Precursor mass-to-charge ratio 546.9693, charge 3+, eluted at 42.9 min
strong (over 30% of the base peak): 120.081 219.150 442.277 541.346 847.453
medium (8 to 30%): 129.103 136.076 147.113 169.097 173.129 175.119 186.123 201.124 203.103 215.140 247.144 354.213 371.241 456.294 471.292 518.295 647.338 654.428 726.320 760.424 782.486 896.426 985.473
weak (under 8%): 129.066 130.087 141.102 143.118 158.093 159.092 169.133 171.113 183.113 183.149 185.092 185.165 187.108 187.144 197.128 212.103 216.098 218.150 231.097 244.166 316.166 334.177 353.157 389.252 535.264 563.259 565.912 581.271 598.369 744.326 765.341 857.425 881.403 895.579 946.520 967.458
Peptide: EVTNHYLGAIVAPVR
Estimated confidence: 99%
Mods: none | Elemental formula: C74H119N21O21 | Mass error: -1.7 ppm | Matched intensity: 35% | Bonds covered: 8 of 14 | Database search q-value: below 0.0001 | Order taken from the database: E1-H5, G8-A9, P13-V14
Matched peaks: y1+ (175.119), y3+ (371.241), y3++ (186.123), y4+ (442.277), y5+ (541.346), y6+ (654.428), y8+ (782.486), y9+ (895.579), b5+ (581.271), b6+ (744.326), b7+ (857.425), b9+ (985.473), y1-NH3+ (158.093), y3-NH3+ (354.213), b5-H2O+ (563.259), b6-H2O+ (726.320), b8-H2O+ (896.426), b9-H2O+ (967.458), a2+ (201.124), YLG internal (334.177), TNH internal (353.157), Y immonium (136.076)

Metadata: The proteins had been digested by trypsin. For these spectra the fragmentation method was HCD.